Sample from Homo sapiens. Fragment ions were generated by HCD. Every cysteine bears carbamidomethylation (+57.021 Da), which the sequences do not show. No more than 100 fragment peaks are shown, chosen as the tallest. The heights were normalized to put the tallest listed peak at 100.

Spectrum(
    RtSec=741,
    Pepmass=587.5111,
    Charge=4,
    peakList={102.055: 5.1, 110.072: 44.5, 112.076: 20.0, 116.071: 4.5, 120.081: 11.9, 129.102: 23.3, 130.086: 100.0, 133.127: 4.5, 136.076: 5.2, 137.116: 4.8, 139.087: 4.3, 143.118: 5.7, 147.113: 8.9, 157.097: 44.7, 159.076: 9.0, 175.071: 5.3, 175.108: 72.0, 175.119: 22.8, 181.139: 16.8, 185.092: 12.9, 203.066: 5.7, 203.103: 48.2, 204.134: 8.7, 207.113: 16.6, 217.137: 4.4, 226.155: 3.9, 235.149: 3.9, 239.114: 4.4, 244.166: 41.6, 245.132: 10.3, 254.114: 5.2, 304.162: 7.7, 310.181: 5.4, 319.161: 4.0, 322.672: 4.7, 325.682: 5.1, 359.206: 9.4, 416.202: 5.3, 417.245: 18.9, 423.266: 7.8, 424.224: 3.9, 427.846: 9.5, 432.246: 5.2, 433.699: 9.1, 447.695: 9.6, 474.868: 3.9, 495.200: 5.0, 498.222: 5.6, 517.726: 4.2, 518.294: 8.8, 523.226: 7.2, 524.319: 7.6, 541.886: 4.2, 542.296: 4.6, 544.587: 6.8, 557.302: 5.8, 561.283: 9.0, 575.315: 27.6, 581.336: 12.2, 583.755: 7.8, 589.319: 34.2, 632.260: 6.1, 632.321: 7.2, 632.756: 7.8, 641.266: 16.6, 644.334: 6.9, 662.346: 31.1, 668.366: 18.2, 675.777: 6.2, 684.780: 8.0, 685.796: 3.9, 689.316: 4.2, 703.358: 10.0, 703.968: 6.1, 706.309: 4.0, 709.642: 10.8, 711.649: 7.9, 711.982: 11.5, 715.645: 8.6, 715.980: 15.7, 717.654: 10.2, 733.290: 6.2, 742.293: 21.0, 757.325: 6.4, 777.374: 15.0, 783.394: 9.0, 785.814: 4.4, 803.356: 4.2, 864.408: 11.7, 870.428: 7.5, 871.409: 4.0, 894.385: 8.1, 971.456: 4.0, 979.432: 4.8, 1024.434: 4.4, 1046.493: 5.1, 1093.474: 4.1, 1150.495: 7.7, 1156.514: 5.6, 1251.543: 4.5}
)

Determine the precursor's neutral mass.
(m/z − 1.00728) × 4 = 2346.015 Da.

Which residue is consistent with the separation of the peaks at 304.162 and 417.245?
Difference 113.083, in line with leucine or isoleucine (L/I) (residue mass 113.084).

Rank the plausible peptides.
TTPSSNHSFHTGNDSDSGTLER, confident

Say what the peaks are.
175.12: y1 +R
304.16: y2 +E
417.25: y3 +L
518.29: y4 +T
575.32: y5 +G
662.35: y6 +S
777.37: y7 +D
864.41: y8 +S
979.43: y9 +D
1093.47: y10 +N
1150.50: y11 +G
1251.54: y12 +T
1024.43: y19^2
715.65: y20^3 +P
203.10: b2 +TT
557.30: y5-H2O
644.33: y6-H2O
322.67: y6-H2O^2
685.80: y13-H2O^2
185.09: b2-H2O
175.11: a2
523.23: PSSNH internal
102.06: E immonium
110.07: H immonium
120.08: F immonium
715.98: y20^3 isotope

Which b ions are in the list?
b2.

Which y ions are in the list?
y1, y2, y3, y4, y5, y6, y7, y8, y9, y10, y11, y12, y19 and y20.

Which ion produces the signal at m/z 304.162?
m/z 304.162 is assigned as y2, that is, the last 2 residues (ER), charge 1+.

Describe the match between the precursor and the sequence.
Calculation gives m/z 587.5100, hence an error of +1.9 ppm.